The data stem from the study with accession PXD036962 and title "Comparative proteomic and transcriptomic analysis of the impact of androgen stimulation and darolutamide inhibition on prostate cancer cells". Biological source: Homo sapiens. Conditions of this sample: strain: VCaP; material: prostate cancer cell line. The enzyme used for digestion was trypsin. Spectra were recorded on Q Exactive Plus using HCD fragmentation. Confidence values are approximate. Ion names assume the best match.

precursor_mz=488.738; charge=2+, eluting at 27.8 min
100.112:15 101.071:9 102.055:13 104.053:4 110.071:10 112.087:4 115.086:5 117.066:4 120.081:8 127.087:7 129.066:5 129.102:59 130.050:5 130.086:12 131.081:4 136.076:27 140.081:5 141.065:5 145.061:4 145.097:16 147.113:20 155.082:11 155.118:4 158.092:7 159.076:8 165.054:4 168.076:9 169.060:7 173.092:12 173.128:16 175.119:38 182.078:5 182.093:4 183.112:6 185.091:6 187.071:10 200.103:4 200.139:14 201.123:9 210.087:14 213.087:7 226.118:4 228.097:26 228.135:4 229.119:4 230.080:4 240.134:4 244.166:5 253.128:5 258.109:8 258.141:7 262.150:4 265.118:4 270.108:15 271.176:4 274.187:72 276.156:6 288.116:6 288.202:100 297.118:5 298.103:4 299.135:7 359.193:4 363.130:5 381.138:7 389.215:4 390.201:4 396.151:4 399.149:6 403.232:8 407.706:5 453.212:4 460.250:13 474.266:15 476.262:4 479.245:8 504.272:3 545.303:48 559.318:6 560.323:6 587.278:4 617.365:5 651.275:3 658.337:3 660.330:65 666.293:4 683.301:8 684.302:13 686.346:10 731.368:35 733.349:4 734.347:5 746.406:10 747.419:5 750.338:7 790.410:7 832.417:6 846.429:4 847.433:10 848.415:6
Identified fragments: y1+ +R (175.119); y2+ +L (288.202); y3+ +D (403.232); y4+ +A (474.266); y5+ +A (545.303); y6+ +D (660.330); y7+ +A (731.368); y8+ +T (832.417); b2+ +GS (145.061); y1-NH3+ (158.092); y2-NH3+ (271.176); y8-H2O++ (407.706); b3-H2O+ (228.097); b4-H2O+ (299.135); a2+ (117.066); int ADA (258.109); int TAD-H2O (270.108); int TAD (288.116); immonium R-NH3 (112.087)
Leading candidate: GSTADAADLR
Est. probability: 0.99
Explained intensity: 37% | Backbone bonds with an ion: 8 of 9 | Source protein: Serine/threonine-protein phosphatase 6 regulatory ankyrin repeat subunit C (ANKRD52, Q8NB46) | Residues: 711-720 | Organism: Homo sapiens | Precursor neutral mass: 975.461 Da | Residues whose order the peaks leave open: G1-S2
Likely also present: QGETVADVR, 2+, precursor 487.75. Ions: y2+ (274.187); y3+ (389.215); y4+ (460.250); y5+ (559.318); y8+ (846.429)